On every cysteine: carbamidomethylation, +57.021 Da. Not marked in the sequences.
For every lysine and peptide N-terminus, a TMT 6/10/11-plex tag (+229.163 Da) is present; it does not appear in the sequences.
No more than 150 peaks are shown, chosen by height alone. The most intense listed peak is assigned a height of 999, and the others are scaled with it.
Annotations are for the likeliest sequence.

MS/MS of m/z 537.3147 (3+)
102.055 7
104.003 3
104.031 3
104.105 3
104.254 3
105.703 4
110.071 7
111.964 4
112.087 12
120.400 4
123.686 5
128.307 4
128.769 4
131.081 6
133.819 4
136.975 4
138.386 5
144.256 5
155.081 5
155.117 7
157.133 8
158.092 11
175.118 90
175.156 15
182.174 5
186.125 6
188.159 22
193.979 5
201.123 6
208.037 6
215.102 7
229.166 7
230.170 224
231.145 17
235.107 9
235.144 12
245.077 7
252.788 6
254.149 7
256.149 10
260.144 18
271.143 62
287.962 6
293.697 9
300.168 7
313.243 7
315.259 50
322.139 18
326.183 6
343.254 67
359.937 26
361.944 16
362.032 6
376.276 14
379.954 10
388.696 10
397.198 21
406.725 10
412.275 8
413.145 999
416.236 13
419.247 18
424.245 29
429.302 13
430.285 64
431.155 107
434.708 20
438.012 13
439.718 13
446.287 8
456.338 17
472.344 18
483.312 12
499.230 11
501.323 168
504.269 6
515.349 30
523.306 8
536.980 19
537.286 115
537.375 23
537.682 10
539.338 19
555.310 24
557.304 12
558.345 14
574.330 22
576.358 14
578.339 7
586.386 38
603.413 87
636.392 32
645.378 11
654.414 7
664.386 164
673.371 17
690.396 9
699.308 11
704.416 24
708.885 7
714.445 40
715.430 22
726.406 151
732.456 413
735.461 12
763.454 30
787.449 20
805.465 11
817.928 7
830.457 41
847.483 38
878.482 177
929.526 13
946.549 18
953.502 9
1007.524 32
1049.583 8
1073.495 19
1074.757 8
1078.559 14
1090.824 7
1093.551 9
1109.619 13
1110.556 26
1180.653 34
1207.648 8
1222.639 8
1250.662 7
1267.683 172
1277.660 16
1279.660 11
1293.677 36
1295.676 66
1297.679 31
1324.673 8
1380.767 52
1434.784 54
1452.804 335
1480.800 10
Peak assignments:
m/z 175.118: y1
m/z 603.413: y3
m/z 732.456: y4
m/z 847.483: y5
m/z 424.245: y5²⁺
m/z 946.549: y6
m/z 1109.619: y7
m/z 555.310: y7²⁺
m/z 1180.653: y8
m/z 1267.683: y9
m/z 343.254: b1
m/z 430.285: b2
m/z 501.323: b3
m/z 664.386: b4
m/z 763.454: b5
m/z 878.482: b6
m/z 1007.524: b7
m/z 1078.559: b8
m/z 158.092: y1-NH3
m/z 515.349: y2-NH3
m/z 586.386: y3-NH3
m/z 293.697: y3-NH3²⁺
m/z 714.445: y4-H2O
m/z 715.430: y4-NH3
m/z 830.457: y5-NH3
m/z 929.526: y6-NH3
m/z 1250.662: y9-NH3
m/z 412.275: b2-H2O
m/z 483.312: b3-H2O
m/z 315.259: a1
m/z 636.392: a4
m/z 735.461: a5
m/z 805.465: precursor²⁺
m/z 215.102: VD internal
m/z 235.107: AY internal
m/z 245.077: DE internal
m/z 322.139: SAY internal
m/z 429.302: AK internal
m/z 558.345: EAK internal
m/z 673.371: DEAK internal
m/z 102.055: immonium E
m/z 112.087: immonium R-NH3
m/z 230.170: cleaved tag
Candidates, best first: {"LSAYVDEAKR": "99%"}
Elemental formula: C66[13C]8H122N16[15N]2O21; Precursor error: -1.1 ppm; Bond coverage: 9 of 9; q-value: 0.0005; Protein's organism: Mus musculus; Precursor neutral mass: 1608.922 Da; Order not fixed by the main ion series: none

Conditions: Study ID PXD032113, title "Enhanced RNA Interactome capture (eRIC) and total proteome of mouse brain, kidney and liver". The specimen is from Mus musculus. The sample: strain: C57BL/6J; genotype: wild type. The proteins underwent trypsin digestion. Instrument = Orbitrap Fusion Lumos.